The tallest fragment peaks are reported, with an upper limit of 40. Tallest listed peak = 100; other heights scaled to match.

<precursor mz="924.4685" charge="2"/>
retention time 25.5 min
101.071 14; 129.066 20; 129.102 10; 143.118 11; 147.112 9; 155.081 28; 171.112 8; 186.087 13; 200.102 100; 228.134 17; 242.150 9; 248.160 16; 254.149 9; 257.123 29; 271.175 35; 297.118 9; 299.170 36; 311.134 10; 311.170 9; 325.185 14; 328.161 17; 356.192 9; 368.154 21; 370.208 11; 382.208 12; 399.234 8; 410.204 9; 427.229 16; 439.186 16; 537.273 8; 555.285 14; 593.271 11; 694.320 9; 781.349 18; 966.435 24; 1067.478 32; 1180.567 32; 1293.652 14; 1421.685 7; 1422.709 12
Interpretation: GAAVQGAILTGQSTSEETK
Estimated confidence: near certain
Chemical formula: C76H130N22O31; Calculated mass: 1846.9272 Da; Mass error: -2.6 ppm; Matched intensity: 78%; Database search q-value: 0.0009; Neutral mass: 1846.922 Da; Cleavage: one end was not made by the enzyme; Order not shown by the fragments: G1-A2, G6-A7, G11-Q12, S15-E17
Fragment assignments: y1 at 147.112 | y2 at 248.160 | y5 at 593.271 | y6 at 694.320 | y7 at 781.349 | y9 at 966.435 | y10 at 1067.478 | y11 at 1180.567 | y12 at 1293.652 | y14 at 1421.685 | b2 at 129.066 | b3 at 200.102 | b4 at 299.170 | b5 at 427.229 | b7 at 555.285 | y1-H2O at 129.102 | b5-NH3 at 410.204 | b7-H2O at 537.273 | a2 at 101.071 | a4 at 271.175 | a5 at 399.234 | int(AV-CO) at 143.118 | int(AV) at 171.112 | int(QG) at 186.087 | int(VQ) at 228.134 | int(AAV) at 242.150 | int(QGA) at 257.123 | int(AVQG) at 356.192 | int(AAVQ) at 370.208

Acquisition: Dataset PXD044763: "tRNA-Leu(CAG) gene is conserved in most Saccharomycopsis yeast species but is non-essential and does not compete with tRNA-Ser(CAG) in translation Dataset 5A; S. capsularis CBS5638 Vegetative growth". The sample was prepared from Saccharomycopsis capsularis. Recorded for this sample: strain: CBS5638; material: cells; time: 3 days (vegetative growth); medium: YPD agar. The digesting enzyme was trypsin. These are HCD spectra acquired on Q Exactive.